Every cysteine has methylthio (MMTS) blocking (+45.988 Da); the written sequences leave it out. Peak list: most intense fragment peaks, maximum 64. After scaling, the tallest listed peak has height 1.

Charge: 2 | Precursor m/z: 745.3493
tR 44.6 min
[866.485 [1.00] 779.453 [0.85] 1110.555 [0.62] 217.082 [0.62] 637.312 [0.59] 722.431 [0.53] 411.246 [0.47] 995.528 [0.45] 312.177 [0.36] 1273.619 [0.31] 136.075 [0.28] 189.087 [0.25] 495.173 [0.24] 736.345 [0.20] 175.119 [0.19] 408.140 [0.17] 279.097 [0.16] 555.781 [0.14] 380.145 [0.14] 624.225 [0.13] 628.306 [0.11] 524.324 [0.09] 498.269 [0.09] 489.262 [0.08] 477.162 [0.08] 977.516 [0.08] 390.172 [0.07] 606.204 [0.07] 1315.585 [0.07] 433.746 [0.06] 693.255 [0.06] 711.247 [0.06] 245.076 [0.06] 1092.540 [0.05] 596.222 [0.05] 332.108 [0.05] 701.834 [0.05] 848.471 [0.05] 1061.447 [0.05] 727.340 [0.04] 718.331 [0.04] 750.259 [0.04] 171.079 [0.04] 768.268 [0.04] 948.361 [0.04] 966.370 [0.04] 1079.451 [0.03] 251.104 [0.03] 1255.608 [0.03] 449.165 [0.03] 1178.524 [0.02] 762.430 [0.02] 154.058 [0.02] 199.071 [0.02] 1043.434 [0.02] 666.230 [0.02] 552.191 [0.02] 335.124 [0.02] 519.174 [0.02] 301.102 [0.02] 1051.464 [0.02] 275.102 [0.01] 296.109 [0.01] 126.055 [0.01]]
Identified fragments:
175.12: y1 +R
312.18: y2 +H
411.25: y3 +V
722.43: y6 +PTI
779.45: y7 +G
866.49: y8 +S
433.75: y8(2+)
995.53: y9 +E
498.27: y9(2+)
1110.56: y10 +D
555.78: y10(2+)
1273.62: y11 +Y
637.31: y11(2+)
701.83: y12(2+) +E
217.08: b2 +SE
380.15: b3 +Y
495.17: b4 +D
711.25: b6 +ES
768.27: b7 +G
966.37: b9 +PT
1079.45: b10 +I
1178.52: b11 +V
1315.59: b12 +H
762.43: y7-NH3
848.47: y8-H2O
977.52: y9-H2O
489.26: y9-H2O(2+)
1092.54: y10-H2O
1255.61: y11-H2O
628.31: y11-H2O(2+)
199.07: b2-H2O
477.16: b4-H2O
606.20: b5-H2O
750.26: b7-H2O
948.36: b9-H2O
1061.45: b10-H2O
189.09: a2
1051.46: a10
736.35: precursor-H2O(2+)
245.08: internal-DE
251.10: internal-YD-CO
279.10: internal-YD
332.11: internal-DES
408.14: internal-EYD
136.08: Y immonium
Candidate peptides:
* SEYDESGPTIVHR, probability 99%
Monoisotopic mass: 1488.6845 Da | Matched intensity: 92% | Cleavages seen: 11 of 12 | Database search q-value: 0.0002

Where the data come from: organism=Paramecium triaurelia. Sample conditions: strain: 51; material: whole cells; time: about 1.5 h before onset of autogamy; extract: anti-FLAG immunoprecipitation. Digestion enzyme: trypsin. Spectra from LTQ Orbitrap Elite.